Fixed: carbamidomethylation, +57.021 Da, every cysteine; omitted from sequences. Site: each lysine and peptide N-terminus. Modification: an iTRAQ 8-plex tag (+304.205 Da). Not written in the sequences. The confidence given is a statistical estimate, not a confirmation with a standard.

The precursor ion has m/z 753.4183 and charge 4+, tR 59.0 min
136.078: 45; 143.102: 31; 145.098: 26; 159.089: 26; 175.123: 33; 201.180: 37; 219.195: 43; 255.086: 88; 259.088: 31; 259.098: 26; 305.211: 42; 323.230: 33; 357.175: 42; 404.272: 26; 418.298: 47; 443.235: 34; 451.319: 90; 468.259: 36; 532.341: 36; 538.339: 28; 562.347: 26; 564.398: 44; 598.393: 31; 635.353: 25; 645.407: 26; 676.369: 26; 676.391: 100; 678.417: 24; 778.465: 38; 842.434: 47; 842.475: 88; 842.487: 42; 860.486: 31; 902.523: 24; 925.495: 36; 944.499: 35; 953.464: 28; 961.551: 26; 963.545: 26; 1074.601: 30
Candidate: SGLNPSTLLDVLDLGAIANPM(ox)FK
Confidence in the match: fairly confident, 90%
Lower-ranked matches: none in contention
Mods: oxidation on M21
Formula: C121[13C]14H224N32[15N]2O40S
Theoretical neutral mass: 3009.6670 Da
Matched intensity: 33%
Bonds covered: 7 of 22
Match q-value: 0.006
Precursor neutral mass: 3009.644 Da
Fragment ions:
136.078: 45 n/a; 143.102: 31 n/a; 145.098: 26 n/a; 159.089: 26 n/a; 175.123: 33 n/a; 201.180: 37 n/a; 219.195: 43 n/a; 255.086: 88 n/a; 259.088: 31 n/a; 259.098: 26 n/a; 305.211: 42 intact tag; 323.230: 33 n/a; 357.175: 42 int. DLGA; 404.272: 26 n/a; 418.298: 47 n/a; 443.235: 34 n/a; 451.319: 90 y1; 468.259: 36 n/a; 532.341: 36 n/a; 538.339: 28 n/a; 562.347: 26 b3; 564.398: 44 n/a; 598.393: 31 y2; 635.353: 25 n/a; 645.407: 26 n/a; 676.369: 26 n/a; 676.391: 100 b4; 678.417: 24 n/a; 778.465: 38 n/a; 842.434: 47 n/a; 842.475: 88 y4; 842.487: 42 n/a; 860.486: 31 b6; 902.523: 24 n/a; 925.495: 36 n/a; 944.499: 35 b7-NH3; 953.464: 28 n/a; 961.551: 26 n/a; 963.545: 26 n/a; 1074.601: 30 b8

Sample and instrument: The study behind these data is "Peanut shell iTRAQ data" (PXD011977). Sample origin: Arachis hypogaea. Recorded for this sample: run type: fraction series; material: shell; extract: high-pH reversed-phase peptide fraction; itraq channels: mixed treatment conditions. Digestion protease: trypsin. The data come from TripleTOF 5600.